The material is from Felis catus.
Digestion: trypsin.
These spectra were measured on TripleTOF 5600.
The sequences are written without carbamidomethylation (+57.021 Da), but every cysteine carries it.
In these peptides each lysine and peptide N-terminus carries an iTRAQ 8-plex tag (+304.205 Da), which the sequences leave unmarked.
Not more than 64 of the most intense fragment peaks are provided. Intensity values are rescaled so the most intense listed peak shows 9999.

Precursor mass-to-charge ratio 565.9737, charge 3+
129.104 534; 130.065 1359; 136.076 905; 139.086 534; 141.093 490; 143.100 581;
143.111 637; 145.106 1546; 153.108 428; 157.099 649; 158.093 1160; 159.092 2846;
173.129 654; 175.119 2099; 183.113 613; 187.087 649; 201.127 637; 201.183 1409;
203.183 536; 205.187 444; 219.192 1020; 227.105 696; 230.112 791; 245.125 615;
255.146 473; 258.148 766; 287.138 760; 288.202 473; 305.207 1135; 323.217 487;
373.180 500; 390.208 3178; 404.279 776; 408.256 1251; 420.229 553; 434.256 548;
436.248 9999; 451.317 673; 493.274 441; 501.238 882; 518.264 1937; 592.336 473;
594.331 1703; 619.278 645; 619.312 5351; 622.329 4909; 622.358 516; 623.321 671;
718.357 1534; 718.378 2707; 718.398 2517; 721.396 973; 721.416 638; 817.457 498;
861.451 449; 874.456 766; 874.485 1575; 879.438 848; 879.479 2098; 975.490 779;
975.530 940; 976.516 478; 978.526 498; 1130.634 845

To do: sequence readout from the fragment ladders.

Precursor neutral mass is 1694.899 Da (m/z 565.9737, charge state 3+).

y series, read from the C-terminus, starting from water plus a proton (19.018):
y1 175.119: +156.101 = R
y 390.208: +215.089 = a gap, perhaps N + T, or Q + S
y 518.264: +128.056 = Q
y 619.312: +101.048 = T
y 718.378: +99.066 = V
y 817.457: +99.079 = V
y 874.485: +57.028 = G
y 975.530: +101.045 = T
From: last y ion; to: whole peptide (MH+); difference: 720.38 = a gap that this step does not resolve

The b ladder begins at 1.007 (a proton) and is read from the N-terminus:
b1 436.248: +435.241 = M with the terminal +304.21
b2 622.329: +186.081 = W
b3 721.396: +99.067 = V
b5 879.479: +158.083 = a gap, perhaps A + S, or G + T

Partial sequence: MWVTGVVTQ[215.089]R.

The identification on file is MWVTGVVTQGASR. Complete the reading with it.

GAS accounts for the 215.089 gap (calc. 215.091).
Calculated mass 1694.908 Da; observed 1694.899 Da.

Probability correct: 0.99
Ion assignments:
  175.119 y1
  390.208 y4
  518.264 y5
  619.312 y6
  718.378 y7
  817.457 y8
  874.485 y9
  975.530 y10
  436.248 b1
  622.329 b2
  721.396 b3
  879.479 b5
  978.526 b6
  158.093 y1-NH3
  245.125 y2-NH3
  373.180 y4-NH3
  501.238 y5-NH3
  861.451 b5-H2O
  408.256 a1
  594.331 a2
  230.112 internal TQ
  159.092 imm(W)